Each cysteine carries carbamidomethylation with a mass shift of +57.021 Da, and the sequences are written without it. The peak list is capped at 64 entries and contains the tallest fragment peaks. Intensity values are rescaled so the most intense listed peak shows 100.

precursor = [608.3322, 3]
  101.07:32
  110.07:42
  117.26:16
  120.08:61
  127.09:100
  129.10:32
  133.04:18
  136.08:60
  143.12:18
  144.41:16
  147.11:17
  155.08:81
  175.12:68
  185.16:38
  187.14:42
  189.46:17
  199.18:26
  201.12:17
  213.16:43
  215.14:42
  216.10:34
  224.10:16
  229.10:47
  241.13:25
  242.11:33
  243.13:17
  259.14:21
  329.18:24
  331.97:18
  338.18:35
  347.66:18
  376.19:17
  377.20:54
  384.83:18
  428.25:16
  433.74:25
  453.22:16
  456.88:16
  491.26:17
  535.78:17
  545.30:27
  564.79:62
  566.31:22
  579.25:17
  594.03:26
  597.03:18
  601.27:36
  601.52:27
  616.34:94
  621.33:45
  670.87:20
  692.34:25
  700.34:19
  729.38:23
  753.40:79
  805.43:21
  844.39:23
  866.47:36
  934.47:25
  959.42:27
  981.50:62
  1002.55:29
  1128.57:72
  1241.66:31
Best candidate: GPSQIVIFDIHALQER
Confidence: 99%
Mods: none; Formula: C82H131N23O24; Monoisotopic mass: 1821.9737 Da; Mass error: +0.6 ppm; Intensity explained: 58%; Protein: Ribose-phosphate pyrophosphokinase 4-like (LOC116308110, A0A6P8J9A0); Residues: 160-175; Measured neutral mass: 1821.975 Da
Assignments: 175.12: y1+; 545.30: y4+; 616.34: y5+; 753.40: y6+; 377.20: y6++; 866.47: y7+; 433.74: y7++; 981.50: y8+; 491.26: y8++; 1128.57: y9+; 564.79: y9++; 1241.66: y10+; 621.33: y10++; 670.87: y11++; 155.08: b2+; 242.11: b3+; 224.10: b3-H2O+; 127.09: a2+; 185.16: IV-CO internal; 213.16: IV internal; 216.10: SQ internal; 329.18: SQI internal; 376.19: IFD internal; 428.25: SQIV internal; 101.07: immonium Q; 110.07: immonium H; 120.08: immonium F

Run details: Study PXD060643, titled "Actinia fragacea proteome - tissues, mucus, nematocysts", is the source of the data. Source species: Actinia fragacea. Conditions of this sample: extract: SDT buffer protein extract, trypsin digest. Proteins were proteolysed with trypsin. The peptides were measured on Q Exactive HF.